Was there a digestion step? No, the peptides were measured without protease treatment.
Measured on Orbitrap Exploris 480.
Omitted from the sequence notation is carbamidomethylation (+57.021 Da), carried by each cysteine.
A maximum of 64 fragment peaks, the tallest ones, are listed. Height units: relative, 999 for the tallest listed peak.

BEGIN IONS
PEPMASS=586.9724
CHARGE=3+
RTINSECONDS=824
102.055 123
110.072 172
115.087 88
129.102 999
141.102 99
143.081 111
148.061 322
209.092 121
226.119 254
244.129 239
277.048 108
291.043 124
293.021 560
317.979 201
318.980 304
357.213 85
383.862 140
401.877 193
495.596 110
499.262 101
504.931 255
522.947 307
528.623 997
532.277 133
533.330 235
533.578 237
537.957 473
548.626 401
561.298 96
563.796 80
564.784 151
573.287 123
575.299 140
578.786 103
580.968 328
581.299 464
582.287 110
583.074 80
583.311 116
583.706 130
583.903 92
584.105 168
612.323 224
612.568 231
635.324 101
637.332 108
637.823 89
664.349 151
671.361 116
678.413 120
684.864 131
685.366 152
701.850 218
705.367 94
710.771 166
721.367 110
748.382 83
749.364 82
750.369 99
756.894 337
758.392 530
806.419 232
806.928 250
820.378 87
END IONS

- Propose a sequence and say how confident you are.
  DKLEKERNDAKNAVE - 0.99

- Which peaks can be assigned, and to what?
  [(148.061, "y1 +E"), (573.287, "y10++"), (637.332, "y11++ +K"), (701.850, "y12++ +E"), (758.392, "y13++ +L"), (548.626, "y14+++ +K"), (244.129, "b2 +DK"), (357.213, "b3 +L"), (564.784, "b9++"), (664.349, "b11++ +AK"), (721.367, "b12++ +N"), (756.894, "b13++ +A"), (806.419, "b14++ +V"), (226.119, "b2-H2O"), (748.382, "b13-NH3++"), (580.968, "p-H2O+++"), (581.299, "p-NH3+++"), (102.055, "imm E")]